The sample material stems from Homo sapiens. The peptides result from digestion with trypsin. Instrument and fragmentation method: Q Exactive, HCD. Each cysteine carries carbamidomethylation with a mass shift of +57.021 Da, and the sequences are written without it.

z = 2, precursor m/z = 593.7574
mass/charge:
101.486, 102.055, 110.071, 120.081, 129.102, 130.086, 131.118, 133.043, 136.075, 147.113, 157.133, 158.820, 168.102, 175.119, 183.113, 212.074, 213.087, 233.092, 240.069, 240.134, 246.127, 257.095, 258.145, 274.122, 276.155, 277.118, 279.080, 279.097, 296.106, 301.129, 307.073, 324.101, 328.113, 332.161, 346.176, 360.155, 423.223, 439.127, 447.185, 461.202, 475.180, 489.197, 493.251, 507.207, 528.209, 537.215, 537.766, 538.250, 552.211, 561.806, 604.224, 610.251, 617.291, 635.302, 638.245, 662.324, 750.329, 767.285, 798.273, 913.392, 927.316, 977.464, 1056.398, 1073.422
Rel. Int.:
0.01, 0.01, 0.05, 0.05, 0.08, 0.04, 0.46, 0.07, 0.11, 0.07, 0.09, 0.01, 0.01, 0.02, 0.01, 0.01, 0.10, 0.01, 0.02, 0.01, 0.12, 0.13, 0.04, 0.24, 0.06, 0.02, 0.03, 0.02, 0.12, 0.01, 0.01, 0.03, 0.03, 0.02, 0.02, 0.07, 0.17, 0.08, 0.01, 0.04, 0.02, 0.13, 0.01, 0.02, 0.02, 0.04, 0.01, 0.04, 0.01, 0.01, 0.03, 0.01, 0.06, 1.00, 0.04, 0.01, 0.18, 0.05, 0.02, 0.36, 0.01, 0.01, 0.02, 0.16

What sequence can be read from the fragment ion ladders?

Precursor record: m/z 593.7574 | charge 2+ | neutral mass 1185.500 Da.

The y ions, taken from the C-terminus, build up from water plus a proton (19.018):
y1 147.113: +128.095 = K
y2 276.155: +129.042 = E
y3 423.223: +147.068 = F
y4 538.250: +115.027 = D
y5 635.302: +97.052 = P
y6 750.329: +115.027 = D
y7 913.392: +163.063 = Y
y8 1073.422: +160.030 = C(+57.02)
The gap from the last y ion to the whole peptide (MH+) is 113.09, which corresponds to L/I

b series, read from the N-terminus, starting from a proton (1.007):
b2 274.122: +273.115 = a gap, perhaps C(+57.02) + L/I, or S + W
b4 552.211: +278.089 = a gap, perhaps D + Y, or F + M, or M + M(+15.99)

Calculated mass 1185.501 Da; matched peptide LCYDPDFEK. Caveat: nothing in these steps tells L from I.

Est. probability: 0.99
Explained peaks:
- y5, 635.302
- y7, 913.392
- b2, 274.122
- y6, 750.329
- y3, 423.223
- y8, 1073.422
- int PDFE, 489.197
- a2, 246.127
- int CY-CO, 296.106
- immonium Y, 136.075
- int DP, 213.087
- int CYD, 439.127
- y1-H2O, 129.102
- int PDF, 360.155
- y1, 147.113
- immonium C(cam), 133.043
- y2, 276.155
- y5-H2O, 617.291
- immonium F, 120.081
- y4, 538.250
- y2-H2O, 258.145
- y1-NH3, 130.086
- y8²⁺, 537.215
- int CY, 324.101
- int DPD, 328.113
- int FE, 277.118
- int YD, 279.097
- y8-H2O²⁺, 528.209
- int DPDF, 475.180
- y8-NH3, 1056.398
- b4, 552.211
- immonium E, 102.055